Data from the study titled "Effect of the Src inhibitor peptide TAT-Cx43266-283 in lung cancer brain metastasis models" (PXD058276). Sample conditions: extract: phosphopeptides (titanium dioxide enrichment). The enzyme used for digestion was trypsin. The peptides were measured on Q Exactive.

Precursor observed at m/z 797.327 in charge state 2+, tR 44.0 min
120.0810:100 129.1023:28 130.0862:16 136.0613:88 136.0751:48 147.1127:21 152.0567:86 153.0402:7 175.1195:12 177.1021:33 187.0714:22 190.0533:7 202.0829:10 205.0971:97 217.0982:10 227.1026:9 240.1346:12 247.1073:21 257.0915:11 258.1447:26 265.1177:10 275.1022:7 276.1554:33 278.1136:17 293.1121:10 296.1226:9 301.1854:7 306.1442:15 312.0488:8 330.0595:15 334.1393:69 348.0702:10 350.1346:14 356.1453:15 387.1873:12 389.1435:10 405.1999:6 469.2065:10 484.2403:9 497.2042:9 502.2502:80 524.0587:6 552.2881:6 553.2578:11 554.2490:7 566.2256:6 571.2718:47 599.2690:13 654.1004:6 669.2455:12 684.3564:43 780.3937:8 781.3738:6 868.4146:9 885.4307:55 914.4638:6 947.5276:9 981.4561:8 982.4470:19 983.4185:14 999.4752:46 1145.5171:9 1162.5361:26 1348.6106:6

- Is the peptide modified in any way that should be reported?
  Yes - phosphorylation on S9.

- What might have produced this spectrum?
  FGEYNSNIS(+79.97)PEEK
Probability: 0.99
Next best: none

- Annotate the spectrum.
    147.1127 y_1 +K
  276.1554 y_2 +E
  405.1999 y_3 +E
  502.2502 y_4 +P
  669.2455 y_5 +S(+79.97)
  205.0971 b_2 +FG
  334.1393 b_3 +E
  497.2042 b_4 +Y
  129.1023 y_1-H2O
  130.0862 y_1-NH3
  258.1447 y_2-H2O
  387.1873 y_3-H2O
  484.2403 y_4-H2O
  571.2718 y_5-H3PO4
  684.3564 y_6-H3PO4
  885.4307 y_8-H3PO4
  999.4752 y_9-H3PO4
  1162.5361 y_10-H3PO4
  1348.6106 y_12-H3PO4
  177.1021 a_2
  306.1442 a_3
  469.2065 a_4
  187.0714 int. GE
  202.0829 int. NS
  227.1026 int. PE
  265.1177 int. EY-CO
  275.1022 int. EY-H2O
  278.1136 int. YN
  293.1121 int. EY
  350.1346 int. GEY
  356.1453 int. PEE
  120.0810 Imm-F
  136.0751 Imm-Y